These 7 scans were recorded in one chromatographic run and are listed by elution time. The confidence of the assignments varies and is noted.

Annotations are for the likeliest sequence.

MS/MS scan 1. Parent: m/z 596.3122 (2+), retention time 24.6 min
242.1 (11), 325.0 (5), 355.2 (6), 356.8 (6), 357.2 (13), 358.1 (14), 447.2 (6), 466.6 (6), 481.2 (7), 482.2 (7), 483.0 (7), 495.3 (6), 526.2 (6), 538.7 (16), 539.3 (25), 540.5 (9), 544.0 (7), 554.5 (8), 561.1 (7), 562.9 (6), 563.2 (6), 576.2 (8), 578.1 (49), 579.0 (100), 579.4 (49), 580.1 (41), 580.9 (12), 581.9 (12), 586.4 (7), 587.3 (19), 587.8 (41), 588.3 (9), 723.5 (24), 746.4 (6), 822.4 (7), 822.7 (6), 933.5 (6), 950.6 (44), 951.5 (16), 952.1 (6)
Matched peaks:
* 950.6 = y8
* 587.8 = prec-H2O++
* 723.5 = y6
* 951.5 = y8 isotope
* 242.1 = b2
* 822.4 = y7
* 933.5 = y8-NH3
* 746.4 = b6
Suggested sequence: LQQVNYNQGK (0.99)
Precursor error: +4.6 ppm; Backbone bonds with an ion: 4 of 9; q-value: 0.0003

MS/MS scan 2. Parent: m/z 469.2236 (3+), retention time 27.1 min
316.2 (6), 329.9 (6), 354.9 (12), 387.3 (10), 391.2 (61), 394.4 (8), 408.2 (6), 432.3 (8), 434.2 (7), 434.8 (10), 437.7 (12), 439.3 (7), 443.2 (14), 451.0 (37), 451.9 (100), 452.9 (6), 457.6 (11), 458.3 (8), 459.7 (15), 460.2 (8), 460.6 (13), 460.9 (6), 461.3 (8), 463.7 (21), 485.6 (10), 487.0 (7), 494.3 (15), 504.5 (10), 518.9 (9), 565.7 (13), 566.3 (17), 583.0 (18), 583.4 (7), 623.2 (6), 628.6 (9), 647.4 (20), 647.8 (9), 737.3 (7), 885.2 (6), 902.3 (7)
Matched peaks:
* 451.9 = b7++
* 391.2 = y3
* 565.7 = y9++
* 504.5 = y4
* 387.3 = b6++
* 902.3 = b7
* 623.2 = y10++
Suggested sequence: C[Carbamidomethyl]DNRLNEISER (0.98)
Precursor error: +5.3 ppm; Backbone bonds with an ion: 5 of 10; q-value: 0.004

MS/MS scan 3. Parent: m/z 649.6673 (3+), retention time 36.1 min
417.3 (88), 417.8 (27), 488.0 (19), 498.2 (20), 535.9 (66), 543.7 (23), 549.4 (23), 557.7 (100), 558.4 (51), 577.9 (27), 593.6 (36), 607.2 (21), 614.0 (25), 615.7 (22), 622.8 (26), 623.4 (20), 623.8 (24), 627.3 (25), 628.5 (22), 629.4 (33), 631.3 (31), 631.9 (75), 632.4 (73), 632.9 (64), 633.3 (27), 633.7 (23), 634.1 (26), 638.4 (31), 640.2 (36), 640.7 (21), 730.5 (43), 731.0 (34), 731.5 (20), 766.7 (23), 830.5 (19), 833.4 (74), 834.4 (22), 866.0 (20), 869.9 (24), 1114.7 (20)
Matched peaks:
* 557.7 = b11++
* 417.3 = b4 or y7++
* 833.4 = y7
* 730.5 = y13++
* 638.4 = y11++
* 577.9 = y16+++
* 834.4 = y7 isotope
* 866.0 = y16++
* 1114.7 = b11
* 488.0 = b5
* 830.5 = y15++
Suggested sequence: SEAEAPSKSQVPFSNQLK (0.90)
Precursor error: +2.8 ppm; Backbone bonds with an ion: 5 of 17; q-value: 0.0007

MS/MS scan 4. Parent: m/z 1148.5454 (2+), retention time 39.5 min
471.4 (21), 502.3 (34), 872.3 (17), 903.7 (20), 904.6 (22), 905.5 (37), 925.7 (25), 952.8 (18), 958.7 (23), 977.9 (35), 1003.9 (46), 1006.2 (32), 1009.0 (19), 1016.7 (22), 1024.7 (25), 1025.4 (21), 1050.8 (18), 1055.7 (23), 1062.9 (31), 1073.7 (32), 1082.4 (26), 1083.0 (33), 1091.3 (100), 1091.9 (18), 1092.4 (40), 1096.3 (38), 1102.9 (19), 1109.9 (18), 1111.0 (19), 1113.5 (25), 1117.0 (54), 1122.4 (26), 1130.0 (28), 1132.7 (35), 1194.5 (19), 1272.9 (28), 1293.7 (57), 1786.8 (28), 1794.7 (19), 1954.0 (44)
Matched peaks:
* 1091.3 = y22++
* 1293.7 = b14
* 1003.9 = y9
* 502.3 = y4
* 1062.9 = y21++
* 1786.8 = y18
* 1272.9 = y12
* 1082.4 = y22-H2O++
* 1024.7 = b11
* 1794.7 = b19
* 1102.9 = y10
* 1194.5 = b13
Suggested sequence: DGSHLANGSANGLVGNNSEPVMR (0.90)
Precursor error: +4.4 ppm; Backbone bonds with an ion: 7 of 22; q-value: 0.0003

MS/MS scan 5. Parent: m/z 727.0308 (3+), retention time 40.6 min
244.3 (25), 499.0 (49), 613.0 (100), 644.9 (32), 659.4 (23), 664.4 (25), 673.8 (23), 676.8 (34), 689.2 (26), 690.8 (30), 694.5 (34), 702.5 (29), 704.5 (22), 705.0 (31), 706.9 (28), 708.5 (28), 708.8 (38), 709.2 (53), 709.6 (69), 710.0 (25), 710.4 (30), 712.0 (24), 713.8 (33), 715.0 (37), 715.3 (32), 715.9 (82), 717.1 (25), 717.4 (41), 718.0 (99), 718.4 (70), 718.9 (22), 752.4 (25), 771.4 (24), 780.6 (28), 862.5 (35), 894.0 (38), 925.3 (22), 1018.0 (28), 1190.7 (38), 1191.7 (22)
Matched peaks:
* 715.9 = b13++
* 499.0 = b9++
* 862.5 = y7
* 706.9 = b13-H2O++
* 780.6 = b14++
* 771.4 = b14-H2O++
* 659.4 = b12++
* 925.3 = b8
Suggested sequence: TNEKHSEVAASYIETQMIK (0.90)
Precursor error: +3.6 ppm; Backbone bonds with an ion: 5 of 18; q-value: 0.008

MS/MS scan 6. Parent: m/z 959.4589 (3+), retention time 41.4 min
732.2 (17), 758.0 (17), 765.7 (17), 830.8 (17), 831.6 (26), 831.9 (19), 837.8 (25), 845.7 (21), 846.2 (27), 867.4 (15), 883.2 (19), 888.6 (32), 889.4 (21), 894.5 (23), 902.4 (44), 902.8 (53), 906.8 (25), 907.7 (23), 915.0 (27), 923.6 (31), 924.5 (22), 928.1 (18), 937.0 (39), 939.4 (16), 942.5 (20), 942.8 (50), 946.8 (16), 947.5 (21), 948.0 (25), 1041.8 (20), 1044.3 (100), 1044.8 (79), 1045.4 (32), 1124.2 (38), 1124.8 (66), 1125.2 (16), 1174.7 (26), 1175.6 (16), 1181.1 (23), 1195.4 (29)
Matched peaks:
* 1044.3 = y20++
* 1124.2 = y21++
* 888.6 = y17++
* 830.8 = y16++ or y23+++
Suggested sequence: GTGTANQC[Carbamidomethyl]PTIDGGSETFSFKPGKYAGK (0.60); or other (0.40)

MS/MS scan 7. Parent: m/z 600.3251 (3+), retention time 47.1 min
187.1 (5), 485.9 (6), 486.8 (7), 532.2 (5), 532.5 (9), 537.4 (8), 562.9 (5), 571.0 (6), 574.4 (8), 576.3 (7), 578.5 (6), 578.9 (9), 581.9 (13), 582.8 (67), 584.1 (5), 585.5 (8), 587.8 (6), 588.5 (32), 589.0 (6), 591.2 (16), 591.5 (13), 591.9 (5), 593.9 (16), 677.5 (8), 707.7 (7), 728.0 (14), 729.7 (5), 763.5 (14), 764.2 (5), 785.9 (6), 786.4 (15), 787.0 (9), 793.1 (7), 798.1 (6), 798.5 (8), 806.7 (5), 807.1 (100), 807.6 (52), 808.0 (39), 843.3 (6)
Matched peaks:
* 807.1 = y16++
* 728.0 = y14++
* 763.5 = y15++ or b8
* 532.5 = y16-H2O+++
* 677.5 = y13++
* 187.1 = b2
Suggested sequence: SVSATETSADVLHGIAIK (0.60); or other (0.40)

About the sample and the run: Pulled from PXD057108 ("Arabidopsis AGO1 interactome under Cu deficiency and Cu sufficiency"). Organism: Arabidopsis thaliana. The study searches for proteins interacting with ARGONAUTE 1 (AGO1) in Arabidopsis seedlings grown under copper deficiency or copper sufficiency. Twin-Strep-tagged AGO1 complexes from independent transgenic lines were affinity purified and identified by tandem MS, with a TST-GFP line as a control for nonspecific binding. Seedlings grown 12 days on Cu-sufficient or Cu-deficient plates; TST-AGO1 complexes purified on Strep-Tactin XT; short SDS-PAGE, in-gel trypsin digestion, C18 desalting; nanoLC C18 60 min gradient, Orbitrap Fusion positive DDA Top50 with CID ion-trap MS/MS. Recorded for this sample: strain: Col-0; material: seedlings; time: 12 days growth; extract: Strep-Tactin affinity purification of TST-AGO1 complexes. Proteolysis: trypsin. Run on Orbitrap Fusion, fragmented with CID. Expect fragment mass errors of up to 0.5 m/z.